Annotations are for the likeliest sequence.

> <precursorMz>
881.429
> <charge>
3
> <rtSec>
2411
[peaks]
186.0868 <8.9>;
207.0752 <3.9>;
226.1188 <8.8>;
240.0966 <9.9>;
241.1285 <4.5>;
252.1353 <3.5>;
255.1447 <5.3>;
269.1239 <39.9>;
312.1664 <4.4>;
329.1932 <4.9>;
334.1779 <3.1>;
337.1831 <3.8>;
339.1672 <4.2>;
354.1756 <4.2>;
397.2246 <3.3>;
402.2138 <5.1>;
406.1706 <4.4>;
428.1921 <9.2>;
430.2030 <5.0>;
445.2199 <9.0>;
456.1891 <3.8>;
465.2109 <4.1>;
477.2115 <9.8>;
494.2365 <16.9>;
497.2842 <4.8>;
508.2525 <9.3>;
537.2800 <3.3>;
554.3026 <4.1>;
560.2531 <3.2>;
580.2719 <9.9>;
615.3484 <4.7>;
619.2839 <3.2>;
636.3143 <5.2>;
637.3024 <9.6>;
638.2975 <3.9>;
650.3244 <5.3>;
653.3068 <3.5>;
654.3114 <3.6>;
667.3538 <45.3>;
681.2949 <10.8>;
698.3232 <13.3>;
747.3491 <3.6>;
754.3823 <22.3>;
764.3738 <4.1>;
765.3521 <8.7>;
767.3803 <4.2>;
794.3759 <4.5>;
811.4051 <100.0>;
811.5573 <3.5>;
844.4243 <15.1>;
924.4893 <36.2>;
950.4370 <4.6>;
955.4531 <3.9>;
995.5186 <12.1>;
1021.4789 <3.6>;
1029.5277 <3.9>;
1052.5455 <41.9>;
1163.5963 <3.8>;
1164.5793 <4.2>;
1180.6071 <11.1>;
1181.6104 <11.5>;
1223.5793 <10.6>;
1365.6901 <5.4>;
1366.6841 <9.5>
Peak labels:
186.0868	int(GQ)
226.1188	int(PGA)
252.1353	int(PGP)
255.1447	y2-17
269.1239	int(PGN)
312.1664	y3-17
329.1932	y3
334.1779	y7(2+)
339.1672	int(PGAP(+15.99))
354.1756	int(PAGQ)
456.1891	b5-17
494.2365	int(PGNPGA)
497.2842	y5
508.2525	int(PGPAGQ)
537.2800	y6-17
554.3026	y6
650.3244	y7-17
667.3538	y7
681.2949	b8-17
698.3232	b8
754.3823	y8
767.3803	y17(2+)
794.3759	y9-17
811.4051	y9
844.4243	y19(2+)
924.4893	y10
995.5186	y11
1052.5455	y12
1163.5963	y13-17
1180.6071	y13
1181.6104	y13 isotope
1365.6901	y15
Peptide call: GFPGNPGAP(+15.99)GSPGPAGQQGAIGSP(+15.99)GPAGPR
Match confidence: speculative, 35%
Measured neutral mass: 2641.265 Da

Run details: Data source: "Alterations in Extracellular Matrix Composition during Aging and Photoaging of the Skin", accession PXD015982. The sample is from Homo sapiens. Sample conditions: material: skin, forearm (sun-exposed). The sample was digested using trypsin. Instrument of acquisition: LTQ Orbitrap Velos.